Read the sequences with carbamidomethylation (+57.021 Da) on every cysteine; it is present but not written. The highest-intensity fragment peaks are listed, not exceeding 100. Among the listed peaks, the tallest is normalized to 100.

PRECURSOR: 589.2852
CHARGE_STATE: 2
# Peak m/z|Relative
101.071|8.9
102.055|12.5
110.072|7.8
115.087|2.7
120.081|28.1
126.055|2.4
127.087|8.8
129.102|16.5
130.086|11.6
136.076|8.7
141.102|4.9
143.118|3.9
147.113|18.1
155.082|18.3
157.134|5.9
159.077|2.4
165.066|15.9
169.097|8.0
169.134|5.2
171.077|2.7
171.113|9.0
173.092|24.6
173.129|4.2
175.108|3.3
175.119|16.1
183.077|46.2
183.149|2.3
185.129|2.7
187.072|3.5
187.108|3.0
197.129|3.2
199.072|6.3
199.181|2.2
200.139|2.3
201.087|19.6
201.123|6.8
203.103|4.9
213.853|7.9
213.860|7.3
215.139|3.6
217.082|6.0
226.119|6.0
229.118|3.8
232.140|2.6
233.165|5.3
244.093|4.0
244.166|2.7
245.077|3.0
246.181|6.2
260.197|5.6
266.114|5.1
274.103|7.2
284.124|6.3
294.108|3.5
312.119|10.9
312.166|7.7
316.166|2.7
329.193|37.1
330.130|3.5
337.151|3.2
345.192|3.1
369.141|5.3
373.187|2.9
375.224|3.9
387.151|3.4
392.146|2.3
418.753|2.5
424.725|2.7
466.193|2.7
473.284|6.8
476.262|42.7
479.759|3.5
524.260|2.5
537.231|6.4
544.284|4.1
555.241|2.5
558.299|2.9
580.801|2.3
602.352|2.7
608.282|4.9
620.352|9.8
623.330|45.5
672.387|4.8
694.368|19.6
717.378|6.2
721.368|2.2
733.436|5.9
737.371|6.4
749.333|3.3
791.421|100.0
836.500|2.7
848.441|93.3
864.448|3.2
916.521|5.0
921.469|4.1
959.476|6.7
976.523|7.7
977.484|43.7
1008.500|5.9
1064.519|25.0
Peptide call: [Acetyl]-ASEGPAFFPGR 0.85
Molecular formula: C54H76N14O16
Explained intensity: 69%
Bonds covered: 10 of 10
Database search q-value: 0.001
Source protein: Phenylalanine--tRNA ligase beta subunit (FARSB, Q9NSD9)
Position in protein: 537-547
Protein's organism: Homo sapiens
Ion assignments: imm(E) 102.055; imm(F) 120.081; internal GP-CO 127.087; internal PA-CO 141.102; internal GP 155.082; internal EG-CO 159.077; internal PA 169.097; a2 173.092; y1 175.119; b2-H2O 183.077; internal EG 187.072; internal SE-H2O 199.072; b2 201.087; internal SE 217.082; internal GPA 226.119; y2 232.140; internal EGP-H2O 266.114; internal SEG 274.103; internal EGP 284.124; b3-H2O 312.119; y5++ 312.166; internal PAF 316.166; y3 329.193; b3 330.130; b4-H2O 369.141; internal GPAF 373.187; b4 387.151; y8++ 424.725; b5-H2O 466.193; y4 476.262; b6-H2O 537.231; b6 555.241; y5 623.330; y6 694.368; y7 791.421; y8 848.441; y9-H2O 959.476; y9 977.484; y10 1064.519

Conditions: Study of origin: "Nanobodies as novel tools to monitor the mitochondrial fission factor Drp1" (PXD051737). Taxon: Homo sapiens. The sample: strain: HEK293; material: cell lysate pull-down (bound fraction); extract: nanotrap immunoprecipitation. Enzyme: trypsin. Analysis was carried out on Q Exactive HF. These are deconvoluted peaks, so an ion of higher charge, the precursor included, can appear at its 1+ m/z.